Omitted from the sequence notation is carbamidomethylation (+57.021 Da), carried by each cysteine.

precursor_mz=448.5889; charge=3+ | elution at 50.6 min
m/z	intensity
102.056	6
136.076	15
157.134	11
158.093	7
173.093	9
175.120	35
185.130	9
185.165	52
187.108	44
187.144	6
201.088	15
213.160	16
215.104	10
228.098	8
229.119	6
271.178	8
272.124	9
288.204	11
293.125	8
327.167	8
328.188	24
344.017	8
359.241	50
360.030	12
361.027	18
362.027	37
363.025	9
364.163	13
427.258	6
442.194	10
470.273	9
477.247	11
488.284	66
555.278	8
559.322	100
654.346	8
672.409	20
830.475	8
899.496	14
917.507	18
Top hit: VIDVSGTLAEAIR (confidence 0.99)
Molecular formula: C58H102N16O20
Explained intensity: 77%
Bonds covered: 10 of 12
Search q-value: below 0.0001
Residues whose order the peaks leave open: V1-I2, G6-T7
Peak assignments: 102.056 [Imm-E]; 157.134 [internal LA-CO]; 158.093 [y1-NH3]; 173.093 [internal AE-CO]; 175.120 [y1]; 185.130 [internal LA]; 185.165 [a2]; 187.108 [internal VS]; 201.088 [internal AE]; 213.160 [b2]; 215.104 [internal DV]; 229.119 [internal ID]; 271.178 [y2-NH3]; 272.124 [internal AEA]; 288.204 [y2]; 328.188 [b3]; 359.241 [y3]; 427.258 [b4]; 470.273 [y4-H2O]; 488.284 [y4]; 559.322 [y5]; 654.346 [b7-H2O]; 672.409 [y6]; 830.475 [y8]; 899.496 [y9-H2O]; 917.507 [y9]

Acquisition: The biological source of the sample is Fusarium graminearum. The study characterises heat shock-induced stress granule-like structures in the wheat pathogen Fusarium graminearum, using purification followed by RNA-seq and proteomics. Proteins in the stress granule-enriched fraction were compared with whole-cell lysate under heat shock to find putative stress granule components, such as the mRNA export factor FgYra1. Conditions of this sample: extract: stress granule-enriched fraction. The protease used was trypsin. Instrument for these spectra: Q Exactive.